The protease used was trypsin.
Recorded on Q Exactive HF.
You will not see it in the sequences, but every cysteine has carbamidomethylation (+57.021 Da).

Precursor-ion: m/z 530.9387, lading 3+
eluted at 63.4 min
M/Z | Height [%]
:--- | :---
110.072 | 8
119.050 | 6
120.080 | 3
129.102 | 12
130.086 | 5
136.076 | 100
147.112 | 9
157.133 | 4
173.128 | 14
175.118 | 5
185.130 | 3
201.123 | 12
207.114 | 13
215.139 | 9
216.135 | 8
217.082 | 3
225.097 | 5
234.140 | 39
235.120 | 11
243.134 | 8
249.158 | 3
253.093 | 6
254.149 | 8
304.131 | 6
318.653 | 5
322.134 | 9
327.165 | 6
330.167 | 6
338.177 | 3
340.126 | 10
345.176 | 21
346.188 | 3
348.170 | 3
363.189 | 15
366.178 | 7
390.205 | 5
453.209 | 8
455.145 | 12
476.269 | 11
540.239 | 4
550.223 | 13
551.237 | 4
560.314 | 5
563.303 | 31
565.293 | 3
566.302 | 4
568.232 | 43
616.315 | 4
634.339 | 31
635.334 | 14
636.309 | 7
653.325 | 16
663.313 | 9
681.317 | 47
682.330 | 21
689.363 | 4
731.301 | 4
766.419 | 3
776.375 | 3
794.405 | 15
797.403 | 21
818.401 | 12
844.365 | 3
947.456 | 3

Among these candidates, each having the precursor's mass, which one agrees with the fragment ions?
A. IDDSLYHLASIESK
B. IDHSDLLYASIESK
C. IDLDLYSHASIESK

Answer: B
Matched b and y fragment ions: 5 for A, 11 for B and 5 for C.

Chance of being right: 99%
Identified fragments: 147.112 (y1); 363.189 (y3); 476.269 (y4); 563.303 (y5); 634.339 (y6); 797.403 (y7); 366.178 (b3); 453.209 (b4); 568.232 (b5); 681.317 (b6); 794.405 (b7); 129.102 (y1-H2O); 130.086 (y1-NH3); 216.135 (y2-H2O); 345.176 (y3-H2O); 390.205 (y7-H2O++); 348.170 (b3-H2O); 550.223 (b5-H2O); 663.313 (b6-H2O); 201.123 (a2); 338.177 (a3); 540.239 (a5); 653.325 (a6); 215.139 (internal IE-CO); 217.082 (internal ES); 225.097 (internal HS); 243.134 (internal IE); 253.093 (internal DH); 330.167 (internal SIE); 340.126 (internal DHS); 110.072 (imm(H)); 136.076 (imm(Y))